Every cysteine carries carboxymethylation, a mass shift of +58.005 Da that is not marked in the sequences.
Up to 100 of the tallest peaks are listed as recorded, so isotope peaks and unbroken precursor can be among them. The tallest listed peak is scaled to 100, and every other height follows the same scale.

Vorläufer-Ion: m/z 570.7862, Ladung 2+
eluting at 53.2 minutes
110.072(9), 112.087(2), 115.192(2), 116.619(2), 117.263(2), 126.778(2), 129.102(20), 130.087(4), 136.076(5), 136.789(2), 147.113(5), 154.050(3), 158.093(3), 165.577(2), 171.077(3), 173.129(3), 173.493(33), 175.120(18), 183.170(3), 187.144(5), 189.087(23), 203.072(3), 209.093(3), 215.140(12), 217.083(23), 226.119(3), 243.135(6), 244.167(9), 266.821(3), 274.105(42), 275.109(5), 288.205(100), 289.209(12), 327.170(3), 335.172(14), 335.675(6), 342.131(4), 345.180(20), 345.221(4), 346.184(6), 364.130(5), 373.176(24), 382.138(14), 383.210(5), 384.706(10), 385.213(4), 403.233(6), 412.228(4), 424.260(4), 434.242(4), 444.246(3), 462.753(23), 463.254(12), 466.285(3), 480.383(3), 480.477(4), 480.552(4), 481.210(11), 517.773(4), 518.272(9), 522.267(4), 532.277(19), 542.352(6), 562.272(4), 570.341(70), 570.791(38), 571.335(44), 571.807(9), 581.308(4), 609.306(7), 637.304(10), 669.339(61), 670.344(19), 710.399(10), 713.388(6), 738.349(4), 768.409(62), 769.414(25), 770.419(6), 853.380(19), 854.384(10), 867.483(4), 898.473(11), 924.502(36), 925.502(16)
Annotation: {"175.120": "y1 +R", "288.205": "y2 +L", "403.233": "y3 +D", "532.277": "y4 +E", "669.339": "y5 +H", "335.172": "y5^2", "768.409": "y6 +V", "384.706": "y6^2", "867.483": "y7 +V", "434.242": "y7^2", "924.502": "y8 +G", "462.753": "y8^2", "217.083": "b2 +SE", "274.105": "b3 +G", "373.176": "b4 +V", "609.306": "b6 +VH", "738.349": "b7 +E", "853.380": "b8 +D", "158.093": "y1-NH3", "518.272": "y9-H2O^2", "189.087": "a2", "345.180": "a4", "581.308": "a6", "562.272": "prec-NH3^2", "570.791": "prec^2", "364.130": "internal HED-H2O", "382.138": "internal HED", "385.213": "internal EGVV", "481.210": "internal VHED", "110.072": "immonium H", "112.087": "immonium R-NH3", "275.109": "b3 13C", "289.209": "y2 13C", "335.675": "y5^2 13C", "346.184": "a4 13C", "463.254": "y8^2 13C", "670.344": "y5 13C", "769.414": "y6 13C", "770.419": "y6 13C2", "854.384": "b8 13C", "925.502": "y8 13C"}
Rank 1: SEGVVHEDLR, 99%
Mods: none | Monoisotopic mass: 1139.5571 Da | Precursor mass error: +0.7 ppm | Intensity explained: 68% | Backbone bonds with an ion: 8 of 9 | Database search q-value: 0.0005 | Protein: Nucleolar protein 56 (NOP56, O00567) | Position in protein: 68-77 | Organism: Homo sapiens | Neutral mass: 1139.558 Da

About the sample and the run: Species sampled: Homo sapiens. Sample details: material: immortalized podocytes, streptavidin pulldown; treatment: BioID bait Rac1; genotype: wild type. Digest: trypsin. Measured on Orbitrap Fusion.